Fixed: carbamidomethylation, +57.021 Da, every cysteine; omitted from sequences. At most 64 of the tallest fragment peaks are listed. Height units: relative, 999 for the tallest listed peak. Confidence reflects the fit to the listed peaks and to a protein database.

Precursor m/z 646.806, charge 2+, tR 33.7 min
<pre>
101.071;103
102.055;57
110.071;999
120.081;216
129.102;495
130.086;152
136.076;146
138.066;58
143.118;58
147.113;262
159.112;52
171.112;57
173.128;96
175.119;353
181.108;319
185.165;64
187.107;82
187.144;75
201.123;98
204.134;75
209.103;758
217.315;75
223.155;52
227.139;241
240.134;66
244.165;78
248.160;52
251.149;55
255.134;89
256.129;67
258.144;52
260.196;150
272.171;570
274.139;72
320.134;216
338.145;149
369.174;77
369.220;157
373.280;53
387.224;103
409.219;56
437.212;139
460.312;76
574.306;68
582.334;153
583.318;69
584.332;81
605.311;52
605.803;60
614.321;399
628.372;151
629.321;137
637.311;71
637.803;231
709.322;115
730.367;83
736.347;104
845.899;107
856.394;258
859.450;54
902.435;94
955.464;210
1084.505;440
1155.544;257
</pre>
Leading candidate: HAEVFCSISSR
Probability correct: 0.99
Chemical formula: C54H85N17O18S | Bond coverage: 6 of 10 | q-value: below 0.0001 | Source protein: Beta,beta-carotene 15,15'-dioxygenase (Bco1, Q9JJS6) | Organism: Mus musculus | Neutral mass: 1291.597 Da | Stretches of unproven order: C6-S10
Marked peaks: Imm-E = 102.06, Imm-H = 110.07, Imm-F = 120.08, int SI-CO = 173.13, y(1)+ = 175.12, a(2)+ = 181.11, int SI = 201.12, b(2)+ = 209.10, b(3)-H2O+ = 320.13, b(3)+ = 338.15, a(4)+ = 409.22, b(4)+ = 437.21, prec-H2O++ = 637.80, y(6)+ = 709.32, y(7)+ = 856.39, y(8)+ = 955.46, y(9)+ = 1084.51, y(10)+ = 1155.54

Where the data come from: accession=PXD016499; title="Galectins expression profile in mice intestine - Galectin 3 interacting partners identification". Species sampled: Mus musculus. Experimental condition: strain: C57BL/6; material: jejunum enterocytes. Proteins were digested with trypsin. These are HCD spectra.